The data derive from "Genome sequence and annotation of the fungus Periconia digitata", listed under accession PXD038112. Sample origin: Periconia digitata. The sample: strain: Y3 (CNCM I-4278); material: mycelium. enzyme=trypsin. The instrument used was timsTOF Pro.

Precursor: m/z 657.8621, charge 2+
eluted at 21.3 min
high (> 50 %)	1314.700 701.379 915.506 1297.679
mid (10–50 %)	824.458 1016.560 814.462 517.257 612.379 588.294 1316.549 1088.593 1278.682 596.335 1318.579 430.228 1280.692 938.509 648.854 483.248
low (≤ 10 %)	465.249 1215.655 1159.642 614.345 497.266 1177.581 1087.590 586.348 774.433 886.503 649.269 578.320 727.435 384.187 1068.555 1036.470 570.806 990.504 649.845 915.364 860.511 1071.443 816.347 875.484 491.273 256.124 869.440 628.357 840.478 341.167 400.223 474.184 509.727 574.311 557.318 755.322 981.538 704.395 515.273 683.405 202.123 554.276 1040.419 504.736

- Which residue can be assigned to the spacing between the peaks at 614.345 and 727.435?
  A difference of 113.090 is observed; it matches leucine or isoleucine (L/I), residue mass 113.084.

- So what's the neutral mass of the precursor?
  1313.710 Da, where the mass equals 2 times (m/z − 1.00728).

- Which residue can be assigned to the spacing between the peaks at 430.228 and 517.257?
  With a residue mass of 87.032, serine (S) matches the gap of 87.029.

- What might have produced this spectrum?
  VGAATTLIASPEGK
Match confidence: 0.99
Not ruled out: n/a

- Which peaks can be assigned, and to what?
  b5+	400.223
y4+	430.228
b6-H2O+	483.248
y5+	517.257
y12-H2O++	570.806
a7+	586.348
y6+	588.294
b7-H2O+	596.335
b7+	614.345
prec-H2O++	648.854
y7+	701.379
b8+	727.435
y8+	814.462
y9+	915.506
y10+	1016.560
y11+	1087.590
y13+	1215.655